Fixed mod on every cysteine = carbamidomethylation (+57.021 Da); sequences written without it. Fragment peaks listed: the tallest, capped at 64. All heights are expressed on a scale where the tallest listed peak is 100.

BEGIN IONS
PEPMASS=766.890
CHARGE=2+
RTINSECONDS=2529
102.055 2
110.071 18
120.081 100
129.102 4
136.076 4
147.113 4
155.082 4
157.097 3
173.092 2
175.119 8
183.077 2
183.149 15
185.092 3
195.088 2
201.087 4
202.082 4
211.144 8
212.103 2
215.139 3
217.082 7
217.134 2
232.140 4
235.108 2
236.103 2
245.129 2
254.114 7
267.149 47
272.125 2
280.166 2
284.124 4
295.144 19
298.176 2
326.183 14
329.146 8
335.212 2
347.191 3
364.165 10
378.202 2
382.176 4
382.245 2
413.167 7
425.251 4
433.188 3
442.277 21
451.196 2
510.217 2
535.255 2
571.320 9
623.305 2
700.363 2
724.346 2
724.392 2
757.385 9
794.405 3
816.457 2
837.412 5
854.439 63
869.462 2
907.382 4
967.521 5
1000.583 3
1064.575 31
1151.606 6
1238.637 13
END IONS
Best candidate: FFSSPLPGEEPIGR
Posterior probability: 0.99
Could also be: none
Modifications: none
Elemental formula: C71H105N17O21
Calculated monoisotopic mass: 1531.7671 Da
Intensity explained: 79%
Observed mass: 1531.765 Da
Stretches of unproven order: P11-I12
Fragment assignments: 175.119: y1, 232.140: y2, 442.277: y4, 571.320: y5, 700.363: y6, 757.385: y7, 854.439: y8, 967.521: y9, 1064.575: y10, 1151.606: y11, 1238.637: y12, 295.144: b2, 382.176: b3, 425.251: y4-NH3, 837.412: y8-NH3, 364.165: b3-H2O, 451.196: b4-H2O, 267.149: a2, 155.082: internal PG, 157.097: internal SP-CO, 183.149: internal PL-CO, 185.092: internal SP, 211.144: internal PL, 235.108: internal FS, 254.114: internal SSP-H2O, 272.125: internal SSP, 280.166: internal SPL-H2O, 284.124: internal PGE, 298.176: internal SPL, 413.167: internal PGEE, 510.217: internal PGEEP, 623.305: internal PLPGEE, 102.055: immonium E, 120.081: immonium F

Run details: Sample source (organism): Homo sapiens. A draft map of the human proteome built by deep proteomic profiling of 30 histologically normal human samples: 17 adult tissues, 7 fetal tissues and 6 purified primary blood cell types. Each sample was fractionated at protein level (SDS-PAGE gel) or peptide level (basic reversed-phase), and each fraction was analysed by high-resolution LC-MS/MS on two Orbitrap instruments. Sample conditions: clinical group: histologically normal; time: adult; material: monocytes; extract: basic reversed-phase peptide fractionation; method: basic reversed-phase fractionation, LTQ Orbitrap Velos; fraction: 18. Fragmentation technique: HCD.